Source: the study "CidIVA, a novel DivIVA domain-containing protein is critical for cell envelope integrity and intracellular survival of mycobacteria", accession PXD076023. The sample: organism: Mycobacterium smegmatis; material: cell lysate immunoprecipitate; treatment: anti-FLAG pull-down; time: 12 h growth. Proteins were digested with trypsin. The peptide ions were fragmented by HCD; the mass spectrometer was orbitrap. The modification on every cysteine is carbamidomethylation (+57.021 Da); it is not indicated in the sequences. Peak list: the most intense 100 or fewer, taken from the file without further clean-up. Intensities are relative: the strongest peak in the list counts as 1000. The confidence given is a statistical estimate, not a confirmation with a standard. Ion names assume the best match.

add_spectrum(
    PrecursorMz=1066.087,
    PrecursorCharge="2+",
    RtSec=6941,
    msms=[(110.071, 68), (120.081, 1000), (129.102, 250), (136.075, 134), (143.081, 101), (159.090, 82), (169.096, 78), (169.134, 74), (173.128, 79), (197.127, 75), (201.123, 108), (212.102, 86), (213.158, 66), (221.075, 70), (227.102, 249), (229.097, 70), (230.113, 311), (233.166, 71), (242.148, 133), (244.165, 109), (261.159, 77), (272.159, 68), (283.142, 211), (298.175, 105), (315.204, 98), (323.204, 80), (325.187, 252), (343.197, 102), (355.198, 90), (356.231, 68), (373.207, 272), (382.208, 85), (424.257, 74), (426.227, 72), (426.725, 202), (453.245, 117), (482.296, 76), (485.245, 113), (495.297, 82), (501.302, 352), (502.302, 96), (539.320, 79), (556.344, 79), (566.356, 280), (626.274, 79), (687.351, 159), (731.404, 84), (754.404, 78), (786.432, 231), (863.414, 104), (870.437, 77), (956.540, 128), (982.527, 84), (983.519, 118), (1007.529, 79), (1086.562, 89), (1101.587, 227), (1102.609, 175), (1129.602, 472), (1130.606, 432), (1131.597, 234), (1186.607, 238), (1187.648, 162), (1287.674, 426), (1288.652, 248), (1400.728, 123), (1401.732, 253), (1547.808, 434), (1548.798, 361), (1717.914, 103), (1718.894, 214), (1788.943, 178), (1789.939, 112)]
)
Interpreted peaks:
373.207  y3
501.302  y4
786.432  y7
956.540  y9
1287.674  y12
1717.914  y16
143.081  b2
230.113  b3
343.197  b4
731.404  b8
129.102  y1-H2O
355.198  y3-H2O
212.102  b3-H2O
325.187  b4-H2O
453.245  b6-H2O
315.204  a4
242.148  internal IAG
272.159  internal ASI
120.081  immonium F
502.302  y4+i
Suggested sequence: AASIAGLFLTTEAVVADKPEK
Assignment confidence: high, 99%
Residues whose order the peaks leave open: G6-F8, T10-E12, A13-V14, V15-D17, P19-K21